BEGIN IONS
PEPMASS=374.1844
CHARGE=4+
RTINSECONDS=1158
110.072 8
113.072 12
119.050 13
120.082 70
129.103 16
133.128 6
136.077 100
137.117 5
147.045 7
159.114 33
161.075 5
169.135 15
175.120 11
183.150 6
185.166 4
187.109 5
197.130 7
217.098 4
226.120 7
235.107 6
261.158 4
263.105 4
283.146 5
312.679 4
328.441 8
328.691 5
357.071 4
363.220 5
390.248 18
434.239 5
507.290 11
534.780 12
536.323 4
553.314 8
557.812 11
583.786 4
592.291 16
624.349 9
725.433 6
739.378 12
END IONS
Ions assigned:
y1 +R	175.120
y3 +SK	390.248
y4 +Y	553.314
y5 +A	624.349
y5^2	312.679
y6 +D	739.378
y7^2 +K	434.239
y9^2 +SN	534.780
y10^2 +D	592.291
a2	283.146
internal AY	235.107
internal FD	263.105
imm(F)	120.082
imm(Y)	136.077
Top hit: YFDSNKDAYSKR (confidence 0.99)
Mods: none; Molecular formula: C66H96N18O22; Mass error: +9.2 ppm; Intensity explained: 57%; Cleavages seen: 8 of 11; Organism: Homo sapiens; Measured neutral mass: 1492.708 Da; Order taken from the database: Y1-F2, S4-N5, S10-K11

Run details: Taxonomy: Homo sapiens. The enzyme used for digestion was trypsin. Peptides were fragmented with HCD.